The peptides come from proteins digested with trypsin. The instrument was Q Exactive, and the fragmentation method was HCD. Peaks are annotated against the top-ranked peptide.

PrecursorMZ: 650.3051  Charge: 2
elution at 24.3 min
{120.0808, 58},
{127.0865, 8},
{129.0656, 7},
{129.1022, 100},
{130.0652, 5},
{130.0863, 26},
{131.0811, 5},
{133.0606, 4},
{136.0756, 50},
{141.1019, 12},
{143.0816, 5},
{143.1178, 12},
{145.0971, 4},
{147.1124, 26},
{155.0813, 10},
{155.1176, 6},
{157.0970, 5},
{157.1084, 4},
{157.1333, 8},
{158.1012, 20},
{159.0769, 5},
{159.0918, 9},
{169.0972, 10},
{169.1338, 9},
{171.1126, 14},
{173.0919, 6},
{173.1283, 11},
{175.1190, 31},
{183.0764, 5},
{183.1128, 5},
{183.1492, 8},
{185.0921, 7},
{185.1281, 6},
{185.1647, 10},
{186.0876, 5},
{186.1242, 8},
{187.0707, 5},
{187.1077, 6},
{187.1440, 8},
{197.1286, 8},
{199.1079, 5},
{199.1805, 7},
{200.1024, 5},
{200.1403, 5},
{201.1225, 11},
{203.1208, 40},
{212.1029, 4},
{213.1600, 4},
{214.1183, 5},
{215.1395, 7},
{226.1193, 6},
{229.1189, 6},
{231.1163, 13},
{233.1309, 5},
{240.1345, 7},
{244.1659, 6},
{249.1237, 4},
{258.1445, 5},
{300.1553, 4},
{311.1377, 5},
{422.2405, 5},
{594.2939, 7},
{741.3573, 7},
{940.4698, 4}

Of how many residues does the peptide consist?
Length: 11 residues.

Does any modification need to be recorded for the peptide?
No modifications to list.

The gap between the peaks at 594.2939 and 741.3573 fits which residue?
The gap equals 147.0634 and corresponds to phenylalanine (F), which has a residue mass of 147.0684.

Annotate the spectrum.
* 147.11 = y1
* 422.24 = y3
* 594.29 = y5
* 741.36 = y6
* 231.12 = b2
* 129.10 = y1-18
* 130.09 = y1-17
* 258.14 = y2-17
* 203.12 = a2
* 300.16 = VEA internal
* 120.08 = immonium F

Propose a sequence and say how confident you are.
MVEAQFGDFQK, probability 0.99

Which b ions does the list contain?
b2.

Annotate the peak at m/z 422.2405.
m/z 422.2405 corresponds to y3, i.e. the last 3 residues (FQK), charge 1+.